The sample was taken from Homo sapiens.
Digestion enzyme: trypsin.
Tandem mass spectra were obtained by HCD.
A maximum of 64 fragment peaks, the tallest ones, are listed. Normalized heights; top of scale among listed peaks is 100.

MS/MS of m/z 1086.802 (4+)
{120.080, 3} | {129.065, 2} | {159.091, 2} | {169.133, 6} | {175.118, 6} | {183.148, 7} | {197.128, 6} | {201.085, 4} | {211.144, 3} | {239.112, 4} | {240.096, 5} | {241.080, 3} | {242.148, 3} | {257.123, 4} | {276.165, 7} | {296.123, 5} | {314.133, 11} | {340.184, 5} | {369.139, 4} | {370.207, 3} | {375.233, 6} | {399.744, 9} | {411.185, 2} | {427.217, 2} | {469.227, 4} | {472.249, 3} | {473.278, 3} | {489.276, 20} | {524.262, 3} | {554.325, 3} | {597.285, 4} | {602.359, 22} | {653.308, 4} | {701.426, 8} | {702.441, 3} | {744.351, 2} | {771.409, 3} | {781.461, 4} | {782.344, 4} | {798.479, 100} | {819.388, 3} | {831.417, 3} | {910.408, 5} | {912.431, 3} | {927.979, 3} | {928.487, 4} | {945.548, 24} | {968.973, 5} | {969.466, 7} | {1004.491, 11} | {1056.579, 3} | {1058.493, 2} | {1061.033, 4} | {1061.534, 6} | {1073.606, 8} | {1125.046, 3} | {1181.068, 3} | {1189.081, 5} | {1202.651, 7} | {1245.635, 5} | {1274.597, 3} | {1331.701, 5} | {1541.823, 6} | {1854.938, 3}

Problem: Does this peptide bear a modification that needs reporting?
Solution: Modifications to report: none.

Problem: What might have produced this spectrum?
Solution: AEETSSKQREQSLYWLAIQQLPTDPIEEQFPVLNVTR (confident, 99%)

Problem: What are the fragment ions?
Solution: 175.118 y1 | 276.165 y2 | 375.233 y3 | 489.276 y4 | 602.359 y5 | 701.426 y6 | 798.479 y7 | 399.744 y7++ | 945.548 y8 | 473.278 y8++ | 1073.606 y9 | 1202.651 y10 | 1331.701 y11 | 1541.823 y13 | 771.409 y13++ | 1854.938 y16 | 927.979 y16++ | 201.085 b2 | 1274.597 b11 | 819.388 b14++ | 912.431 b15++ | 968.973 b16++ | 1004.491 b17++ | 1061.033 b18++ | 1125.046 b19++ | 1189.081 b20++ | 1245.635 b21++ | 472.249 y4-NH3 | 781.461 y7-NH3 | 1056.579 y9-NH3 | 169.133 internal PV-CO | 183.148 internal LP-CO | 197.128 internal PV | 211.144 internal LP | 242.148 internal IQ | 257.123 internal QQ | 296.123 internal PTD-H2O | 314.133 internal PTD | 340.184 internal PIE | 370.207 internal IQQ | 411.185 internal PTDP | 427.217 internal LPTD | 469.227 internal PIEE | 597.285 internal PIEEQ | 653.308 internal PTDPIE | 744.351 internal PIEEQF | 120.080 imm(F) | 159.091 imm(W) | 928.487 y16++ isotope | 969.466 b16++ isotope | 1061.534 b18++ isotope

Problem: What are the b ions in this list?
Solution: b2, b11, b14, b15, b16, b17, b18, b19, b20 and b21.